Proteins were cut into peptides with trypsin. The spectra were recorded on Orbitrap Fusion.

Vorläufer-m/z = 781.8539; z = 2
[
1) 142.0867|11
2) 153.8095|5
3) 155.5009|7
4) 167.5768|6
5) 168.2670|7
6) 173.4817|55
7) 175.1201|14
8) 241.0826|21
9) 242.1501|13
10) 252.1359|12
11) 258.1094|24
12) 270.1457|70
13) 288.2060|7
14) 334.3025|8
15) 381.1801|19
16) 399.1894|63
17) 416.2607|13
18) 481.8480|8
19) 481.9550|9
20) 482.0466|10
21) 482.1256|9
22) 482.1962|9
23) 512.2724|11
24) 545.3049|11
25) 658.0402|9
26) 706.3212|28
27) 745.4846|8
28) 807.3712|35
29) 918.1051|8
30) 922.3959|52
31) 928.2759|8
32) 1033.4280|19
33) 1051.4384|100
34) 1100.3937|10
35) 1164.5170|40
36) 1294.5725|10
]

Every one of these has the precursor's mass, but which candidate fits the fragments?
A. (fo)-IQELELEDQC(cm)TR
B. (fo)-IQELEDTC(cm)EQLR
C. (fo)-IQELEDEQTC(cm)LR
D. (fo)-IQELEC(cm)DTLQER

(B)

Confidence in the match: highly likely
Fragment matches: 1051.4384: y8 | 270.1457: b2 | 399.1894: b3 | 922.3959: y7 | 1164.5170: y9 | 807.3712: y6 | 706.3212: y5 | 258.1094: internal-QE | 381.1801: b3-H2O | 1033.4280: y8-H2O | 175.1201: y1 | 242.1501: a2 | 416.2607: y3 | 252.1359: b2-H2O | 142.0867: b1 | 545.3049: y4 | 512.2724: b4 | 288.2060: y2